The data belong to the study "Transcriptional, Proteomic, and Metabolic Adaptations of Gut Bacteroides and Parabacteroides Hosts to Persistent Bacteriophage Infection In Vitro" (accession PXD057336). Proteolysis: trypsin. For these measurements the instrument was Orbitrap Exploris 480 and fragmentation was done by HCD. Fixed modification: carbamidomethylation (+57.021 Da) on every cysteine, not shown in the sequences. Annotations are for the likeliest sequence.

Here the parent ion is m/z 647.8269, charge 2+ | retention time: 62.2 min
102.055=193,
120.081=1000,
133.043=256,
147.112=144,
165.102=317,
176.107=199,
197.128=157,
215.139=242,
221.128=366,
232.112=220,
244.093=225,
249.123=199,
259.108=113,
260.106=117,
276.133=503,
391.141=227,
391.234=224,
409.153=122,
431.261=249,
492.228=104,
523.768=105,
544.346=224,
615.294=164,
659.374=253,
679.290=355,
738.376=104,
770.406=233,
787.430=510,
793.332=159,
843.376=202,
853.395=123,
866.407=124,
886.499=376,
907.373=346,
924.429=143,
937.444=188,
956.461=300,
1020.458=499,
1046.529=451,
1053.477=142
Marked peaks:
147.112  y1 +K
431.261  y4 +GNL
544.346  y5 +I
659.374  y6 +D
787.430  y7 +Q
886.499  y8 +V
1046.529  y9 +C
523.768  y9(2+)
249.123  b2 +FT
409.153  b3 +C
770.406  y7-NH3
391.141  b3-H2O
221.128  a2
232.112  internal CV-CO
244.093  internal QD
260.106  internal CV
120.081  imm. F
133.043  imm. C(cam)
Peptide: FTCVQDIGNLK
Probability: 0.99
Lower-ranked matches: none
Formula: C56H91N15O18S | Mass error: +0.4 ppm | Matched intensity: 52% | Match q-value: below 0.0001 | From protein: N-succinylornithine carbamoyltransferase (argF', A0A139KUE5) | Protein positions: 4-14
Probably co-isolated: FQLNNPMM[+15.9949]ER [z=2] - b2 276.133, y5 679.290, y6 793.332, y7 907.373, y8 1020.458